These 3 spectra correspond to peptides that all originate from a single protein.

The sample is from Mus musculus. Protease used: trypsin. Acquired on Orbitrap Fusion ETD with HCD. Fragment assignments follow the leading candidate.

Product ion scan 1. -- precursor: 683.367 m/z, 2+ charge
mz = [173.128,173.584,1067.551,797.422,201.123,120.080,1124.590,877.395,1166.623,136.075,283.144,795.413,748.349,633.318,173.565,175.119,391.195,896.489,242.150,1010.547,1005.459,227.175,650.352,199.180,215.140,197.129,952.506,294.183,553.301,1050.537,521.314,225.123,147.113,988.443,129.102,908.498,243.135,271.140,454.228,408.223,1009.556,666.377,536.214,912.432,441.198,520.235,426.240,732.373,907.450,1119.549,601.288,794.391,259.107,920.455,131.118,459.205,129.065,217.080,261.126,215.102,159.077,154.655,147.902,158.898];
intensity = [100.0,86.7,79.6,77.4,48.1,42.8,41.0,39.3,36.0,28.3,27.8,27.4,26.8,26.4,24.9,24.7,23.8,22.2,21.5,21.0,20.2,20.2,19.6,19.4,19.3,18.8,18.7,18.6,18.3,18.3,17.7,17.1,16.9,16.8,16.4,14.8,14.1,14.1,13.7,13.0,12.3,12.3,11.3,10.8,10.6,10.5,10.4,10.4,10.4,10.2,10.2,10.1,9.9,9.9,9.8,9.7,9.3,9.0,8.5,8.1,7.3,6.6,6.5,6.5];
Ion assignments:
120.08  imm F
129.10  y1-H2O
147.11  y1
225.12  b2-NH3
242.15  b2
294.18  y2
441.20  b4-NH3
553.30  y5
666.38  y6
795.41  y7
896.49  b8-H2O
908.50  y8
1009.56  y9
1124.59  y10
Candidates, best first:
1. IQDTIEITGTFK	secure

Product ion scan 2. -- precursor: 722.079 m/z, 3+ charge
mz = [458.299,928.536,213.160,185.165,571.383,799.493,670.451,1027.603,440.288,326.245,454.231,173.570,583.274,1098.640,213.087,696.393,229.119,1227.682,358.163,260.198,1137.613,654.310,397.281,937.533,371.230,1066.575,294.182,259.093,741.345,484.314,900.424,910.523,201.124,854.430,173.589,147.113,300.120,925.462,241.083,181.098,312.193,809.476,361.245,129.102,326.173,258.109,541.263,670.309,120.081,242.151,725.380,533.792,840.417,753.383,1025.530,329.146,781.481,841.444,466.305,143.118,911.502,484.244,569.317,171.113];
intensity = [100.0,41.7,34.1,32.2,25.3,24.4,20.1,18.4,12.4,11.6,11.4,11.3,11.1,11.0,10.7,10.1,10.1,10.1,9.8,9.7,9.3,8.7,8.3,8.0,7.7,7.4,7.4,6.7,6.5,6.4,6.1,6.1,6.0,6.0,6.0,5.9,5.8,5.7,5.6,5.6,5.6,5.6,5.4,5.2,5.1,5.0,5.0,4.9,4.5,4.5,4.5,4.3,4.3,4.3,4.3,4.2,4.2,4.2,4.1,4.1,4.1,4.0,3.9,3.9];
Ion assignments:
129.10  y1-H2O
143.12  internal-AV-CO
147.11  y1
171.11  internal-AV
185.17  a2
201.12  internal-DL-CO
213.09  internal-PD
213.16  b2
229.12  internal-DL
241.08  internal-EE-H2O
242.15  internal-LQ
258.11  internal-QE
259.09  internal-EE
260.20  y2
294.18  internal-LPT-H2O
300.12  internal-SPD
312.19  internal-LPT
326.17  internal-PDL
326.25  b3
329.15  internal-QEA
358.16  internal-VEE
361.25  y3
397.28  b4
440.29  y4-H2O
454.23  internal-PDLQ
458.30  y4
466.31  b5-H2O
484.31  b5
571.38  y5
583.27  internal-PDLQE
654.31  internal-PDLQEA
670.45  y6
696.39  b7
781.48  y7-H2O
799.49  y7
809.48  b8
910.52  y8-H2O
911.50  y8-NH3
928.54  y8
937.53  b9
1027.60  y9
1066.58  b10
1098.64  y10
1137.61  b11
1227.68  y11
Candidates, best first:
1. VLLASPDLQEAVEEVLPTLK	probable

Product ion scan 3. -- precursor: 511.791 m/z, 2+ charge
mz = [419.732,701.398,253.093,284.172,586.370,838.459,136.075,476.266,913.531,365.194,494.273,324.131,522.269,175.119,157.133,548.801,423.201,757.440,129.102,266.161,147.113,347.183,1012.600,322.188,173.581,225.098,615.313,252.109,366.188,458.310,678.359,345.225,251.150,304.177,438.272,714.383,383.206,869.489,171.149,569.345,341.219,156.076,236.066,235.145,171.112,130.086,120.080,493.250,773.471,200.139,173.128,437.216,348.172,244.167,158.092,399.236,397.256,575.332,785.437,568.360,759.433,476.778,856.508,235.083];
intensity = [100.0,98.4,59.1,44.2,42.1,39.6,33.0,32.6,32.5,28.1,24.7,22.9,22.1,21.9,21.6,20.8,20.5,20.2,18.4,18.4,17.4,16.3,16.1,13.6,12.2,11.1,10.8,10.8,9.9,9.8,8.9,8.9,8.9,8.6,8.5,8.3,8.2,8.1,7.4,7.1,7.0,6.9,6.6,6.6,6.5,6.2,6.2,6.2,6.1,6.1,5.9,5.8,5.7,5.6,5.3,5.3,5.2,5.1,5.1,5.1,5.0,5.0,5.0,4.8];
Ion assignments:
157.13  a2
158.09  y1-NH3
175.12  y1
304.18  b3-H2O
322.19  b3
345.23  y3
419.73  y7++
437.22  b4
458.31  y4
569.35  y5-NH3
586.37  y5
678.36  b6
701.40  y6
838.46  y7
Candidates, best first:
1. ALHDQLGLR	secure
Probably mixed in: DHAVVVGVYRPPPK, charge 3, m/z 511.96; its peaks: y1 147.11, y2 244.17, b2 253.09, b3 324.13, y3 341.22, b4 423.20, y4 438.27, b5 522.27, y6 757.44, y7 856.51, y8 913.53, y9 1012.60

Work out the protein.
Long-chain fatty acid transport protein 2 (Slc27a2, O35488).

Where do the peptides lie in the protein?
ALHDQLGLR (94-102), VLLASPDLQEAVEEVLPTLK (154-173), IQDTIEITGTFK (561-572).

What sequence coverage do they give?
41 of 620 amino acid residues (7%).